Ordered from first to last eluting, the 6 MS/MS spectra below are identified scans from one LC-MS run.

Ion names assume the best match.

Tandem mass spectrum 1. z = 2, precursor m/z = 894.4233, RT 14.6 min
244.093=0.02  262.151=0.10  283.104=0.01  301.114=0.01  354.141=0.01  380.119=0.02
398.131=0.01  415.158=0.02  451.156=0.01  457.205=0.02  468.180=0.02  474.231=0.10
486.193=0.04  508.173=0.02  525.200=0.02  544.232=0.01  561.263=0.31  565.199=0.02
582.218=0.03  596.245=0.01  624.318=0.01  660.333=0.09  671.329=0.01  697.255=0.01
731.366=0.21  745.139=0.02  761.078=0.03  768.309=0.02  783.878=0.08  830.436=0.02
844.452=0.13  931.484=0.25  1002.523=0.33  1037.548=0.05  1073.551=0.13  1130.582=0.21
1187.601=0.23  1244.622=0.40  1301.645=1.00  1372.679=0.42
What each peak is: {"b2": 244.093, "y2": 262.151, "b3-H2O": 283.104, "b3": 301.114, "b4-NH3": 398.131, "b4": 415.158, "y4-NH3": 457.205, "b5-H2O": 468.180, "y4": 474.231, "b5": 486.193, "b6-H2O": 525.200, "y5-NH3": 544.232, "y5": 561.263, "y6": 660.333, "b9-NH3": 697.255, "y7": 731.366, "y8": 844.452, "y9": 931.484, "y10": 1002.523, "y11": 1073.551, "y12": 1130.582, "y13": 1187.601, "y14": 1244.622, "y15": 1301.645, "y16": 1372.679}
Ranking:
  DQGNAGGGGAASLAVSPDSR via the M+1 peak - 99%
Matched intensity: 92%
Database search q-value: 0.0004
Precursor neutral mass: 1786.832 Da (M+1 peak)

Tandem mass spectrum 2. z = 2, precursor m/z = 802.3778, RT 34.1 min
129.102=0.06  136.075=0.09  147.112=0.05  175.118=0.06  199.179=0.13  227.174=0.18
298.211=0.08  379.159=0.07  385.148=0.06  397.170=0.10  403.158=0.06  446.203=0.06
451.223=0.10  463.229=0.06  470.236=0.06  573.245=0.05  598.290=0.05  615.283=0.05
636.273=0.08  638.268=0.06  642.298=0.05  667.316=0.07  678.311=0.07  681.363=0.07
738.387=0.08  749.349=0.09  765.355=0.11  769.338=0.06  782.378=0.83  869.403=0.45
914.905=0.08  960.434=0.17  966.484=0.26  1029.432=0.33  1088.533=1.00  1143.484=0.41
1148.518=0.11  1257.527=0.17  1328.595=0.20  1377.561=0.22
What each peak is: {"y1-H2O": 129.102, "Imm-Y": 136.075, "y1": 147.112, "a2": 199.179, "b2": 227.174, "b3": 298.211, "internal PSFN": 446.203, "y3": 451.223, "y4": 598.290, "internal PSFNW[+3.9949]": 636.273, "y5-H2O": 667.316, "y6-NH3": 765.355, "y6": 782.378, "y7": 869.403, "y8": 1029.432, "y9": 1143.484, "y11": 1377.561}
Ranking:
  LLAYNC[+57.0215]SPSFNW[+3.9949]K - 90%
Precursor error: -5.6 ppm
Matched intensity: 52%
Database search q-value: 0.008
Precursor neutral mass: 1602.741 Da

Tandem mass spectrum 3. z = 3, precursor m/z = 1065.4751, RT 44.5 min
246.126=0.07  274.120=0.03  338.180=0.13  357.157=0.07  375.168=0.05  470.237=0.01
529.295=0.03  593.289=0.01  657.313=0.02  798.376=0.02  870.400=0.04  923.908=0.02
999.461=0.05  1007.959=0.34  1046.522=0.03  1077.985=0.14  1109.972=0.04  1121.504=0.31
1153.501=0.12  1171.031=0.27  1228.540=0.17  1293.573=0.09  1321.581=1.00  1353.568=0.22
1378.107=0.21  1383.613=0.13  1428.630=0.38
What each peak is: {"a2": 246.126, "b2": 274.120, "y2": 338.180, "b3-H2O": 357.157, "b3": 375.168, "b4-H2O": 470.237, "y8": 870.400, "y15++": 923.908, "y9": 999.461, "y17++": 1007.959, "y19-CH4SO++": 1077.985, "y19++": 1109.972, "y20-CH4SO++": 1121.504, "y20++": 1153.501, "y24-CH4SO++": 1321.581, "y24++": 1353.568, "y12": 1383.613, "b26++": 1428.630}
Ranking:
  C[+57.0215]ITIGEDVSGM[+15.9949]PAFC[+57.0215]RPWTEGGVGFDYR via the M+1 peak - 90%
Matched intensity: 79%
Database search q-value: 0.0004
Precursor neutral mass: 3193.403 Da (M+1 peak)

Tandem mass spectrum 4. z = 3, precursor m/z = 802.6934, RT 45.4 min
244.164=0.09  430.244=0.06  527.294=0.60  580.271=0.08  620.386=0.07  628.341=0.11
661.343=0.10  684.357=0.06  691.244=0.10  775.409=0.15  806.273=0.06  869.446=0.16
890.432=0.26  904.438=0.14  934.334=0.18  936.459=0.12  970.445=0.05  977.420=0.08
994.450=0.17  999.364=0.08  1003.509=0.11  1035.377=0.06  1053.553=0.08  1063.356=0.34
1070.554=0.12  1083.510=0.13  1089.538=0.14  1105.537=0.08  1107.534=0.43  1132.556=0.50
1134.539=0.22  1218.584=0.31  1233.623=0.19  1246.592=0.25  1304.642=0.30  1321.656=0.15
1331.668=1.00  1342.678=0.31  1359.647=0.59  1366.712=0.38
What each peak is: {"y3": 430.244, "y4": 527.294, "y5": 628.341, "b6": 691.244, "y6": 775.409, "b7": 806.273, "y7": 890.432, "b8": 934.334, "y8": 1003.509, "y9": 1132.556, "y11": 1342.678}
Ranking:
  YHAN[+0.9840]GM[+15.9949]DQEPIEIDFTPPWK via the M+1 peak - 90%
Matched intensity: 29%
Precursor neutral mass: 2405.058 Da (M+1 peak)

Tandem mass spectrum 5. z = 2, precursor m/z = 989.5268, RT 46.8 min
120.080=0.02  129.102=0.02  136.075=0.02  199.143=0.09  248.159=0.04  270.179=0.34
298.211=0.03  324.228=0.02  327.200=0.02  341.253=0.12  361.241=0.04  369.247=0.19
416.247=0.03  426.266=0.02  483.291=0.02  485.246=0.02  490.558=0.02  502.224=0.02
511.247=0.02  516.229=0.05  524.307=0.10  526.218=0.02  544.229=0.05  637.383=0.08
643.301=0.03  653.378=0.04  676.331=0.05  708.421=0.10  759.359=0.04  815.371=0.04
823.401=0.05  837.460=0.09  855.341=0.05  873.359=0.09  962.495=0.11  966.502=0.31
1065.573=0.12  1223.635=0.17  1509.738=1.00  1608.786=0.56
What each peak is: {"y1-H2O": 129.102, "Imm-Y": 136.075, "b2": 199.143, "y2": 248.159, "b3": 270.179, "internal AVVG": 327.200, "a4": 341.253, "y3": 361.241, "b4": 369.247, "y4": 524.307, "y5": 637.383, "y6": 708.421, "y7": 837.460, "y8": 966.502, "y9": 1065.573, "y11": 1223.635, "y15": 1509.738, "y16": 1608.786}
Ranking:
  VVAVVGGGDSAVEEALYLTK via the M+1 peak - 99%
Matched intensity: 80%
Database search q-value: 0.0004
Precursor neutral mass: 1977.039 Da (M+1 peak)

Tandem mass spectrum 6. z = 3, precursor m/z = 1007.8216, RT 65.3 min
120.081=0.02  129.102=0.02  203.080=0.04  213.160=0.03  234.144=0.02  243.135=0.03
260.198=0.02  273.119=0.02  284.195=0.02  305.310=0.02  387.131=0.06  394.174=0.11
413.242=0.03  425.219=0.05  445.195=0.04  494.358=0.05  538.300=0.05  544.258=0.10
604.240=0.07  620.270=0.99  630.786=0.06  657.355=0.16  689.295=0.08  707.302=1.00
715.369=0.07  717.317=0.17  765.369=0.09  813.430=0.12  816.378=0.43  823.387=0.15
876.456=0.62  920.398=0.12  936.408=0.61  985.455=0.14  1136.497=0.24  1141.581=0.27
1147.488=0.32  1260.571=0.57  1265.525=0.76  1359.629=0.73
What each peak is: {"y1-H2O": 129.102, "internal LV": 213.160, "y2": 234.144, "internal EI": 243.135, "internal SGQ": 273.119, "internal IGL": 284.195, "internal PEC[+57.0215]": 387.131, "y3": 394.174, "b6": 604.240, "y5": 620.270, "y6-H2O": 689.295, "y6": 707.302, "b7": 717.317, "b8": 816.378, "y8": 936.408, "y10": 1136.497, "b11": 1147.488, "b12": 1260.571, "y11": 1265.525, "b13": 1359.629}
Ranking:
  AMESGQLVSDEIVIGLIEEATQSPEC[+57.0215]SK via the M+1 peak - 90%
Matched intensity: 74%
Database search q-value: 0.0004
Precursor neutral mass: 3020.443 Da (M+1 peak)

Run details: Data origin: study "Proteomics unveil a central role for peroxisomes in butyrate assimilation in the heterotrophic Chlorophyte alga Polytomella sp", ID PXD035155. The sample was prepared from Polytomella sp. SAG 198.80. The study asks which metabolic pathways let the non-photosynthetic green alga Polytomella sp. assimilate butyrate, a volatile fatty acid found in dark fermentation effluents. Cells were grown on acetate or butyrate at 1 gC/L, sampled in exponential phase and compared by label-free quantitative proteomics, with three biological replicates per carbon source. The sample: strain: SAG 198.80; material: cells; medium: HAP medium with acetate (1 gC/L); time: exponential growth phase. The digesting enzyme was trypsin. The data come from Q Exactive HF.